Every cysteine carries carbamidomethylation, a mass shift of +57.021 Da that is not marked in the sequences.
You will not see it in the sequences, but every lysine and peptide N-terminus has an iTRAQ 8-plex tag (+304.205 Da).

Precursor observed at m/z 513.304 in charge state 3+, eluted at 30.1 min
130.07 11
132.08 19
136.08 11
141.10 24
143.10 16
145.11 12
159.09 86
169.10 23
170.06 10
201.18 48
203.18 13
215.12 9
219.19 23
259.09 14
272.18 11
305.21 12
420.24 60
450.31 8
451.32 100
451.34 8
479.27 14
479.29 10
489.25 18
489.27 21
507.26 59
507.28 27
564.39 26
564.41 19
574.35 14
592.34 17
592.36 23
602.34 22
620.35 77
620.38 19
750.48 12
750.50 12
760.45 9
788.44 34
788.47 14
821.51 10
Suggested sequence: DSIPAWIK
Confidence: 0.99
Other contenders: none close
PTMs: only the fixed ones
Chemical formula: C58[13C]14H116N16[15N]2O18
Share of listed intensity explained: 59%
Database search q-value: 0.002
Measured neutral mass: 1536.890 Da
Fragment annotation:
ion	m/z
y1	451.32
y2	564.41
y3	750.48
y4	821.51
b1	420.24
b2	507.28
b3	620.35
b5	788.44
b2-H2O	489.27
b3-H2O	602.34
a2	479.27
a3	592.36
a5	760.45
internal-PA-CO	141.10
internal-PA	169.10
Imm-W	159.09
tag ion	305.21

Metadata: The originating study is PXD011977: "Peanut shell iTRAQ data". Taxon: Arachis hypogaea. The sample: run type: fraction series; material: shell; extract: high-pH reversed-phase peptide fraction; itraq channels: mixed treatment conditions. enzyme=trypsin. The instrument was TripleTOF 5600.